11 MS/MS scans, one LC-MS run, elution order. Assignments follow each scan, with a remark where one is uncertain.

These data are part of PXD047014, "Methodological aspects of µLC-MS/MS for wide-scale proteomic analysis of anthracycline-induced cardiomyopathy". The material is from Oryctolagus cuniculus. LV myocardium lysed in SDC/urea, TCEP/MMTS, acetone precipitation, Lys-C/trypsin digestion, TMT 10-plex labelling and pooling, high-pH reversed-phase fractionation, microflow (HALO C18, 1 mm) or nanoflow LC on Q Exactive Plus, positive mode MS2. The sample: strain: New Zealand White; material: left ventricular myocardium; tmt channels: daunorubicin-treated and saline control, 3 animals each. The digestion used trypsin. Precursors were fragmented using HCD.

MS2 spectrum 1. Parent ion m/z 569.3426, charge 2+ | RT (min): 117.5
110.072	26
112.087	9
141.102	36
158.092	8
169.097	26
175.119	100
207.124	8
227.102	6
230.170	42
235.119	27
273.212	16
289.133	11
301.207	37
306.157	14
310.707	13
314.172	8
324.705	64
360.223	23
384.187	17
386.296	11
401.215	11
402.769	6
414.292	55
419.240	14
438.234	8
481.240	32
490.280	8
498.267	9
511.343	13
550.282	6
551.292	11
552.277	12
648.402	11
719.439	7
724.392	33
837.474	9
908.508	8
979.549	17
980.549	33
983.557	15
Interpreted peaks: 110.072 (immonium H) | 112.087 (immonium R-NH3) | 158.092 (y1-NH3+) | 175.119 (y1+) | 207.124 (internal-PH-CO) | 230.170 (cleaved tag) | 235.119 (internal-PH) | 273.212 (a1+) | 289.133 (y2-NH3+) | 301.207 (b1+) | 306.157 (y2+) | 314.172 (y5++) | 324.705 (b4++) | 360.223 (b5++) | 386.296 (a2+) | 414.292 (b2+) | 419.240 (y3+) | 490.280 (y4+) | 511.343 (b3+) | 550.282 (internal-PHAIM) | 648.402 (b4+) | 719.439 (b5+) | 724.392 (y6+) | 837.474 (y7+)
Peptide: (tmt)-ALPHAIMR, secure
Modifications: a TMT 6/10/11-plex tag on the N-terminus
Mass error: +1.3 ppm
Backbone bonds with an ion: 7 of 7
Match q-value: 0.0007
Neutral mass: 1136.671 Da

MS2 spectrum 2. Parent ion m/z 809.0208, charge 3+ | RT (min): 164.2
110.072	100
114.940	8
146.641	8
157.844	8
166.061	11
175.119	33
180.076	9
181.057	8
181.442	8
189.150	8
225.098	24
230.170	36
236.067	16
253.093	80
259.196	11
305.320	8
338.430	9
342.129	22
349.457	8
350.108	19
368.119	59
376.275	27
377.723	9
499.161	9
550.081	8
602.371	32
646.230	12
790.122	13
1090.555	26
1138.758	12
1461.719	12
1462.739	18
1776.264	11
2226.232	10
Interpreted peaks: 110.072 (immonium H) | 225.098 (a2+) | 230.170 (cleaved tag) | 253.093 (b2+) | 342.129 (internal-PED) | 350.108 (b3-H2O+) | 368.119 (b3+) | 376.275 (y1+) | 499.161 (b4+) | 602.371 (y3+) | 646.230 (b5+) | 1090.555 (y7+)
Peptide: DHDMFGYMNSHPEDFPEK(tmt), probable
Modifications: a TMT 6/10/11-plex tag on K18
Mass error: +2.1 ppm
Backbone bonds with an ion: 7 of 17
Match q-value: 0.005
Neutral mass: 2424.041 Da

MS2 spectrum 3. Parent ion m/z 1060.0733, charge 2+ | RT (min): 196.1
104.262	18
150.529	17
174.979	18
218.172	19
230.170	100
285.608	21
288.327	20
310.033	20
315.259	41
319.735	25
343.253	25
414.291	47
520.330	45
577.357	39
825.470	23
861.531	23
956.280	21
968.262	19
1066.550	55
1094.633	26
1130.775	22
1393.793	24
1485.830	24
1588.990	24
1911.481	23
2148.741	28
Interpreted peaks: 230.170 (cleaved tag) | 315.259 (a1+) | 343.253 (b1+) | 414.291 (b2+) | 520.330 (y3+) | 577.357 (b3+) | 825.470 (b5+) | 1066.550 (y9+)
Peptide: (tmt)-IAYFTIN(deam)GVSTSDSGK(tmt), favoured
Neutral mass: 2118.132 Da

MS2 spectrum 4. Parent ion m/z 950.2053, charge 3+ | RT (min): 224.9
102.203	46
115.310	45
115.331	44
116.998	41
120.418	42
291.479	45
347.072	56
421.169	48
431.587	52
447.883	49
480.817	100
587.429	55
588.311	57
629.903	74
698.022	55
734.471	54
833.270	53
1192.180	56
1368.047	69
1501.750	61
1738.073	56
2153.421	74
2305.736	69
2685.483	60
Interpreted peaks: 480.817 (b4++) | 587.429 (b1+) | 588.311 (y5+) | 629.903 (b7-NH3++) | 1501.750 (y13+)
Peptide: (tmt)-K(tmt)PYILTTADSLDEIQLDVQAR as its M+1 isotope, uncertain
Neutral mass: 2847.594 Da (M+1 peak)

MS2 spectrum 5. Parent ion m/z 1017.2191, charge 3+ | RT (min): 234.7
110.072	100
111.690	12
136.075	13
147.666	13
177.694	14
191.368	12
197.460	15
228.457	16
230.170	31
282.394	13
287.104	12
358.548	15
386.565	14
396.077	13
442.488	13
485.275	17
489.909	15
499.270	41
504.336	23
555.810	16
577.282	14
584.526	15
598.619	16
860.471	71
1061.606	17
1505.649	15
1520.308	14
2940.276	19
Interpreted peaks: 110.072 (immonium H) | 230.170 (cleaved tag) | 499.270 (b7++) | 504.336 (y2+) | 555.810 (b8++) | 577.282 (b3+) | 860.471 (b6+)
Peptide: (tmt)-SEMILGHLFSQEELSGNSELIQK(tmt) as its M+2 isotope, uncertain
Neutral mass: 3048.635 Da (M+2 peak)

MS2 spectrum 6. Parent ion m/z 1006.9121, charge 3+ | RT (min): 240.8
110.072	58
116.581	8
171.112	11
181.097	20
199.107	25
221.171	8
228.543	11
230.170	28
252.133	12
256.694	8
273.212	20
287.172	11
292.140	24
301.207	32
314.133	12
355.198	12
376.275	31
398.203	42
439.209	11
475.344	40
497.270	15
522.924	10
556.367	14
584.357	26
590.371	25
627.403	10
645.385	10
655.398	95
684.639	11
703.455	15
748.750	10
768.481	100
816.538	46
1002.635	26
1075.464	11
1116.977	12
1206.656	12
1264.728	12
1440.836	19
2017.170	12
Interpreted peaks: 110.072 (immonium H) | 171.112 (internal-VA) | 181.097 (internal-PT-H2O) | 199.107 (internal-PT) | 230.170 (cleaved tag) | 273.212 (a1+) | 292.140 (internal-PGH) | 301.207 (b1+) | 314.133 (internal-PTD) | 355.198 (internal-PSVA) | 376.275 (y1+) | 398.203 (internal-PTAQ) | 439.209 (internal-PGHF) | 475.344 (y2+) | 497.270 (internal-PTAQV) | 556.367 (a4+) | 584.357 (b4+) | 590.371 (y3+) | 627.403 (a5+) | 655.398 (b5+) | 703.455 (y4+) | 768.481 (b6+) | 816.538 (y5+) | 1002.635 (y7+) | 1440.836 (y11+)
Peptide: (tmt)-APSVALPTAQVPTDPGHFSVLLDVK(tmt) as its M+1 isotope, secure
Modifications: a TMT 6/10/11-plex tag on the N-terminus and a TMT 6/10/11-plex tag on K25
Backbone bonds with an ion: 11 of 24
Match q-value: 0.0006
Neutral mass: 3017.714 Da (M+1 peak)

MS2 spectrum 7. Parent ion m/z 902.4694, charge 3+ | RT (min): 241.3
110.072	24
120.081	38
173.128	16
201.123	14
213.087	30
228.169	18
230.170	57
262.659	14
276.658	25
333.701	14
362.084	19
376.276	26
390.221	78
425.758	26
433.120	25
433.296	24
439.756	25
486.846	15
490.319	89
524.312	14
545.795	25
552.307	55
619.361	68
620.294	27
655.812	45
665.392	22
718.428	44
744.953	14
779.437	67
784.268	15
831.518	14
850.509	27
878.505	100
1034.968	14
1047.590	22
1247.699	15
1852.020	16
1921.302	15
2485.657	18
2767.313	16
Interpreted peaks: 110.072 (immonium H) | 120.081 (immonium F) | 173.128 (internal-TV-CO) | 201.123 (internal-TV) | 213.087 (internal-PD) | 230.170 (cleaved tag) | 276.658 (b3++) | 362.084 (internal-PDC(mmts)) | 376.276 (y1+) | 390.221 (b5++) | 433.120 (internal-PDC(mmts)A) | 433.296 (y2+) | 439.756 (b6++) | 490.319 (y3+) | 524.312 (a3+) | 545.795 (b8++) | 552.307 (b3+) | 619.361 (y4+) | 620.294 (b9++) | 655.812 (b10++) | 665.392 (b4+) | 718.428 (y5+) | 779.437 (b5+) | 831.518 (y6+) | 850.509 (a6+) | 878.505 (b6+) | 1047.590 (y8+) | 1247.699 (y10+)
Peptide: (tmt)-ANHINVPDC(mmts)AFTVTDLVEGGK(tmt) as its M+1 isotope, secure
Modifications: a TMT 6/10/11-plex tag on the N-terminus, methylthio (MMTS) blocking on C9 and a TMT 6/10/11-plex tag on K21
Backbone bonds with an ion: 15 of 20
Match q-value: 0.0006
Neutral mass: 2704.386 Da (M+1 peak)

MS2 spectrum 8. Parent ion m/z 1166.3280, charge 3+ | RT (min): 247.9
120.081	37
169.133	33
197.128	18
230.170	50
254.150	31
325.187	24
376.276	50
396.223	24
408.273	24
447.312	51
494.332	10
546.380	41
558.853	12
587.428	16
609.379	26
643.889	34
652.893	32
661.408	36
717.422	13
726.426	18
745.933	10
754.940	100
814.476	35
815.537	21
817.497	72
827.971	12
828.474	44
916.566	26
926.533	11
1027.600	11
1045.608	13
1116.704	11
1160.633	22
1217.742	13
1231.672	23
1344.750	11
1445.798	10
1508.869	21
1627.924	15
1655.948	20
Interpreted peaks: 120.081 (immonium F) | 169.133 (internal-PV-CO) | 197.128 (internal-PV) | 230.170 (cleaved tag) | 254.150 (internal-PVG) | 325.187 (internal-PVGA) | 376.276 (y1+) | 396.223 (internal-PVGAA) | 408.273 (b3++) | 447.312 (y2+) | 546.380 (y3+) | 558.853 (b6++) | 587.428 (b1+) | 609.379 (b7++) | 643.889 (b8-H2O++) | 652.893 (b8++) | 661.408 (y4+) | 717.422 (b9-H2O++) | 726.426 (b9++) | 745.933 (b10-H2O++) | 754.940 (b10++) | 815.537 (b3+) | 817.497 (y6+) | 828.474 (b11++) | 916.566 (y7+) | 926.533 (b13++) | 1027.600 (y8-H2O+) | 1045.608 (y8+) | 1116.704 (b6+) | 1160.633 (y9+) | 1217.742 (b7+) | 1231.672 (y10+) | 1344.750 (y11+) | 1445.798 (y12+) | 1508.869 (b10+) | 1655.948 (b11+)
Peptide: (tmt)-K(tmt)LDSLTTSFGFPVGAATLADEVGVDVAK(tmt) as its M+1 isotope, secure
Modifications: a TMT 6/10/11-plex tag on the N-terminus, a TMT 6/10/11-plex tag on K1 and a TMT 6/10/11-plex tag on K28
Backbone bonds with an ion: 20 of 27
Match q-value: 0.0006
Neutral mass: 3495.962 Da (M+1 peak)

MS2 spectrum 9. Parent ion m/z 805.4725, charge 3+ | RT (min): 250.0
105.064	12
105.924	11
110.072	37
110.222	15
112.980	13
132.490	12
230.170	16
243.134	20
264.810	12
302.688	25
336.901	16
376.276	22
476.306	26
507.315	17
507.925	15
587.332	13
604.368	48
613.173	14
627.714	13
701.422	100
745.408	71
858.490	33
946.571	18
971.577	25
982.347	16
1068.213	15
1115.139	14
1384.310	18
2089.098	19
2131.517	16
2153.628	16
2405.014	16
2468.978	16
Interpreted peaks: 230.170 (cleaved tag) | 243.134 (internal-LE) | 302.688 (y3++) | 376.276 (y1+) | 476.306 (b2+) | 507.315 (y2+) | 604.368 (y3+) | 701.422 (y4+) | 745.408 (b5+) | 858.490 (b6+) | 971.577 (b7+)
Peptide: (tmt)-VFPGDIILETGEVIPPMK(tmt) as its M+1 isotope, probable
Modifications: a TMT 6/10/11-plex tag on the N-terminus and a TMT 6/10/11-plex tag on K18
Backbone bonds with an ion: 8 of 17
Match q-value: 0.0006
Neutral mass: 2413.396 Da (M+1 peak)

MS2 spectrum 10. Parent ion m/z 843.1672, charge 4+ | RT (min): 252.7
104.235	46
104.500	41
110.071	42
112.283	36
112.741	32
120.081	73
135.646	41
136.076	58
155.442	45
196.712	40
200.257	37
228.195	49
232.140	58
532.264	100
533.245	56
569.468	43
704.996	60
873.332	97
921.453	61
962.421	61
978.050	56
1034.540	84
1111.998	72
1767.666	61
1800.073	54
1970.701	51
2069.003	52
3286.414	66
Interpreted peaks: 110.071 (immonium H) | 120.081 (immonium F) | 136.076 (immonium Y) | 232.140 (y2+) | 532.264 (y4+) | 873.332 (b5+) | 921.453 (y7+) | 962.421 (b14++) | 1034.540 (y8+)
Peptide: (tmt)-C(mmts)DTYDIMHLRPMGDLGQIIFLEWNGR as its M+1 isotope, uncertain
Neutral mass: 3368.640 Da (M+1 peak)

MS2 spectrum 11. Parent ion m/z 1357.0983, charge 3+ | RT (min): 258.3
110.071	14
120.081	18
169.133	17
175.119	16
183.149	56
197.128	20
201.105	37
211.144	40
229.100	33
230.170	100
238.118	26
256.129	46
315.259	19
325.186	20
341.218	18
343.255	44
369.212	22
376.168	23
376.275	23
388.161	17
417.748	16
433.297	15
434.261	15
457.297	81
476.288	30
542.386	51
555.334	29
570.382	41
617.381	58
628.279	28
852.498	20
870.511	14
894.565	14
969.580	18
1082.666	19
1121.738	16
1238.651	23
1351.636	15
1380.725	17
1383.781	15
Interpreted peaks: 110.071 (immonium H) | 175.119 (y1+) | 230.170 (cleaved tag) | 238.118 (internal-PGT-H2O) | 256.129 (internal-PGT) | 315.259 (a1+) | 341.218 (internal-VVAA) | 343.255 (b1+) | 369.212 (internal-LPGT) | 555.334 (b3+) | 852.498 (b6-H2O+) | 870.511 (b6+) | 969.580 (b7+) | 1082.666 (b8+) | 1238.651 (y11+) | 1380.725 (y13+) | 1383.781 (b11+)
Peptide: (tmt)-LPDLTTVISVDAPLPGTLLLDDVVAAGSTQQHLAQLR as its M+2 isotope, probable
Modifications: a TMT 6/10/11-plex tag on the N-terminus
Backbone bonds with an ion: 9 of 36
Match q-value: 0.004
Neutral mass: 4068.273 Da (M+2 peak)